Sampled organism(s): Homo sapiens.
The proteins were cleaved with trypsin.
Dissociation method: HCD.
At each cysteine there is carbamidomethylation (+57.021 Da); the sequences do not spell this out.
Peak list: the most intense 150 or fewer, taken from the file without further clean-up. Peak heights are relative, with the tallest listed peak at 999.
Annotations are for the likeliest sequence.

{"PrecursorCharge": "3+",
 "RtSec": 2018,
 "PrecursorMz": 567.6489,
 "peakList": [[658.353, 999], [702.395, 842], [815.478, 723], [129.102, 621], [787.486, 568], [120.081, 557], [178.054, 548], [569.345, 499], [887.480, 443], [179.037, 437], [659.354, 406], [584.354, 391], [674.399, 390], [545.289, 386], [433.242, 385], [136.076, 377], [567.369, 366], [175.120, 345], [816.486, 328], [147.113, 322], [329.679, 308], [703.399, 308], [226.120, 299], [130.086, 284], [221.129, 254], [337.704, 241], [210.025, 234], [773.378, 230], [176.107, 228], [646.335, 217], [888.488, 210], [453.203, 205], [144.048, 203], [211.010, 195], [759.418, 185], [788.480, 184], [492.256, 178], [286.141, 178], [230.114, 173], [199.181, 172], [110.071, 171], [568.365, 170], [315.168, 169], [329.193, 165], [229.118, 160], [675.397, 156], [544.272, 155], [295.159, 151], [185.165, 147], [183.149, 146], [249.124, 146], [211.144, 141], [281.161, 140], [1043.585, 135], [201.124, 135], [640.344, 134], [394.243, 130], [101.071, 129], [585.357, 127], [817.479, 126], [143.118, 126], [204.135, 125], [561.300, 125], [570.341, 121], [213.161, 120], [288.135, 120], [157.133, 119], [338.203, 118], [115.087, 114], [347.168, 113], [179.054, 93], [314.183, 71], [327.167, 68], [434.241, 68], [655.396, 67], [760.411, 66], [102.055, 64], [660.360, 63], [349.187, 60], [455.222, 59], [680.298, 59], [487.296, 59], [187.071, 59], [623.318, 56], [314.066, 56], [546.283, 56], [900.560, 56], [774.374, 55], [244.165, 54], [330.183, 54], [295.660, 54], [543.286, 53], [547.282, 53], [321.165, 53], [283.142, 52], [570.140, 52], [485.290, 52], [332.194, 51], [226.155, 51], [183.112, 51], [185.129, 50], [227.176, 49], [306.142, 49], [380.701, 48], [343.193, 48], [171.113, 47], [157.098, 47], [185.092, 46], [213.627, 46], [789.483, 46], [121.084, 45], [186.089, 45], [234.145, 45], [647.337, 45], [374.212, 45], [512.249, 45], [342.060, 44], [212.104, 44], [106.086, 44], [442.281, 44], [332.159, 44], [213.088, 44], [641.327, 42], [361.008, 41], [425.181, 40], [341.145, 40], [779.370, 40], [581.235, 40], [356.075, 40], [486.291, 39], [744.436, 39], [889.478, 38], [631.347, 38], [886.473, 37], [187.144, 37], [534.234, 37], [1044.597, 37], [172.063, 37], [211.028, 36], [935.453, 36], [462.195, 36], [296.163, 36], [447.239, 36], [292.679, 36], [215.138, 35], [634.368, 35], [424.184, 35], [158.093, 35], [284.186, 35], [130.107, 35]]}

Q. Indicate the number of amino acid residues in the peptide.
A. The peptide has 15 residues.

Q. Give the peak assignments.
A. 147.11 = y1; 204.14 = y2; 332.19 = y3; 433.24 = y4; 561.30 = y5; 658.35 = y6; 329.68 = y6 2+; 773.38 = y7; 886.47 = y8; 329.19 = b3; 492.26 = b4; 295.16 = b5 2+; 702.40 = b6; 815.48 = b7; 1043.59 = b9; 129.10 = y1-H2O; 130.09 = y1-NH3; 314.18 = y3-H2O; 315.17 = y3-NH3; 543.29 = y5-H2O; 544.27 = y5-NH3; 640.34 = y6-H2O; 641.33 = y6-NH3; 321.17 = y6-NH3 2+; 674.40 = a6; 787.49 = a7; 327.17 = internal-PQT; 341.15 = internal-DPQ; 487.30 = internal-YPLL; 512.25 = internal-PQTQG; 101.07 = imm Q; 136.08 = imm Y; 130.11 = y1-H2O 13C; 295.66 = b5 2+ 13C; 296.16 = b5 2+ 13C2; 330.18 = y6 2+ 13C; 434.24 = y4 13C; 659.35 = y6 13C; 660.36 = y6 13C2; 675.40 = a6 13C; 703.40 = b6 13C; 774.37 = y7 13C; 816.49 = b7 13C; 1044.60 = b9 13C

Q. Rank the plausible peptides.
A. ATRYPLLIDPQTQGK (99%)

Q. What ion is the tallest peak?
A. m/z 658.353 is labelled y6, which refers to the last 6 residues (PQTQGK), charge 1+.

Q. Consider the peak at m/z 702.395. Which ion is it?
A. The ion b6 accounts for m/z 702.395: the first 6 residues (ATRYPL), charge 1+.

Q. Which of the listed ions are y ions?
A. y1, y2, y3, y4, y5, y6, y7 and y8.

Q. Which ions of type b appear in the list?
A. b3, b4, b5, b6, b7 and b9.